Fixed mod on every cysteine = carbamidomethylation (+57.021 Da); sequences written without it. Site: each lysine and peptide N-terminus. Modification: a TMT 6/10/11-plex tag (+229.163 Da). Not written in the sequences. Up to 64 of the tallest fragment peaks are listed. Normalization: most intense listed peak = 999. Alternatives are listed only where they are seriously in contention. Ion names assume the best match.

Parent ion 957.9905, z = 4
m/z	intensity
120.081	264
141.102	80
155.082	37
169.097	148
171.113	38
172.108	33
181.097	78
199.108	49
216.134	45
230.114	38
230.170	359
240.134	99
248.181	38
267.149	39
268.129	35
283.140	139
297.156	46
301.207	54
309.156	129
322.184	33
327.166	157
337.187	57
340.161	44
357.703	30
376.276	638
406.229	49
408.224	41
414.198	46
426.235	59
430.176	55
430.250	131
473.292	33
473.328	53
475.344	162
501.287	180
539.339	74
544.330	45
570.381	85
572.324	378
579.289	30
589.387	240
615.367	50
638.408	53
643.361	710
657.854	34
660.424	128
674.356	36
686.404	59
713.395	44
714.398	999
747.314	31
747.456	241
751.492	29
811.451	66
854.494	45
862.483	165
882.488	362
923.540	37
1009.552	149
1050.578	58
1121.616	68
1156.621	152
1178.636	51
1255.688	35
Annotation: 376.276 is y1 +K | 475.344 is y2 +V | 589.387 is y3 +N | 660.424 is y4 +A | 747.456 is y5 +S | 862.483 is y6 +D | 1009.552 is y7 +F | 1156.621 is y8 +F | 1255.688 is y9 +V | 301.207 is b1 +A | 430.250 is b2 +E | 501.287 is b3 +A | 572.324 is b4 +A | 643.361 is b5 +A | 714.398 is b6 +A | 811.451 is b7 +P | 882.488 is b8 +A | 1050.578 is b10 +PA | 1121.616 is b11 +A | 1178.636 is b12 +G | 473.292 is a3 | 544.330 is a4 | 615.367 is a5 | 686.404 is a6 | 854.494 is a8 | 141.102 is internal AP-CO | 169.097 is internal AP | 171.113 is internal PT-CO | 181.097 is internal PT-H2O | 199.108 is internal PT | 230.114 is internal TQ | 240.134 is internal AAP | 297.156 is internal PAAG | 309.156 is internal PTQ-H2O | 327.166 is internal PTQ | 337.187 is internal APAP | 408.224 is internal PAPAA | 414.198 is internal SPTQ | 426.235 is internal PTQV | 430.176 is internal P[+15.9949]GQM | 120.081 is immonium F | 230.170 is cleaved tag
Call: AEAAAAPAPAAGP[+15.9949]GQMSFTFASPTQVFFDSANVK
Match confidence: 0.70
Alternative assignments: AEAAAAPAPAAGPGQM[+15.9949]SFTFASPTQVFFDSANVK 0.25
Same sequence; the site is what is uncertain.
Species: Mus musculus
Precursor neutral mass: 3827.933 Da

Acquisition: Taxonomy: Mus musculus. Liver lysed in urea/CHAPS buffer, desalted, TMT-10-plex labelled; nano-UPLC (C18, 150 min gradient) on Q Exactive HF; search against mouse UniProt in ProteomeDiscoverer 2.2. Sample conditions: material: liver. Protease for the digest: trypsin. Note that the instrument was Q Exactive HF.